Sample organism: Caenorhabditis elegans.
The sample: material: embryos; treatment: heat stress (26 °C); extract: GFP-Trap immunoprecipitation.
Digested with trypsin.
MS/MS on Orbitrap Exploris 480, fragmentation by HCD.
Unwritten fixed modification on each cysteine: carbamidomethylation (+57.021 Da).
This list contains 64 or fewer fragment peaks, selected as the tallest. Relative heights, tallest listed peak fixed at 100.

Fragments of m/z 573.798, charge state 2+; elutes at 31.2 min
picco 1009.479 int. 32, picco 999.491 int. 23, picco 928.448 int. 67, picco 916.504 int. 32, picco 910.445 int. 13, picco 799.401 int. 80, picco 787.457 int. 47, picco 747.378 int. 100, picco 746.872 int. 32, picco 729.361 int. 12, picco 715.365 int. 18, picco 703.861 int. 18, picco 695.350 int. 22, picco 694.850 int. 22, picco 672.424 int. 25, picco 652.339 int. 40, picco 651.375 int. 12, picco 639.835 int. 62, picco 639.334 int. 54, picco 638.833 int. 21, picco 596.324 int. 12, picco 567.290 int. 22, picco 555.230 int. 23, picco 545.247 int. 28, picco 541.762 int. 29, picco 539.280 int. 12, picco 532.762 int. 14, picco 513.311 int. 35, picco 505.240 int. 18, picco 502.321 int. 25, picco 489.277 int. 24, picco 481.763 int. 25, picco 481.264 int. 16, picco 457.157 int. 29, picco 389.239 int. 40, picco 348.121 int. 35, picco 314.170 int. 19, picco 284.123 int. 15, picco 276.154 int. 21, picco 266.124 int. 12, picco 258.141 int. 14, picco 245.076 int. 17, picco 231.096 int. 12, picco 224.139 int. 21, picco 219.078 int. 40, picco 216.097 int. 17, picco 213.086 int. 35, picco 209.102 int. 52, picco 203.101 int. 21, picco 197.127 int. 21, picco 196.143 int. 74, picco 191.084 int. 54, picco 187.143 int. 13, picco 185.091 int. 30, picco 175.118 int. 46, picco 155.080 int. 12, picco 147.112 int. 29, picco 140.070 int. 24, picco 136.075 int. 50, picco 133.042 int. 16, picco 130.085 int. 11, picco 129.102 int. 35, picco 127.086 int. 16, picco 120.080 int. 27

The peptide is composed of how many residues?
Number of residues: 10.

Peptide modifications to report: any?
No.

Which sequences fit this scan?
ETEDVALLEK
Reliability: almost certain

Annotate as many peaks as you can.
129.102 → y1-H2O
130.085 → y1-NH3
147.112 → y1
203.101 → a2
213.086 → b2-H2O
231.096 → b2
258.141 → y2-H2O
276.154 → y2
389.239 → y3
457.157 → b4-H2O
502.321 → y4
672.424 → y6
787.457 → y7
916.504 → y8

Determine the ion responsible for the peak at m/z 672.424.
The ion observed at m/z 672.424 is y6. It represents the last 6 residues (VALLEK), charge 1+.

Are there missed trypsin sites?
Count: 0.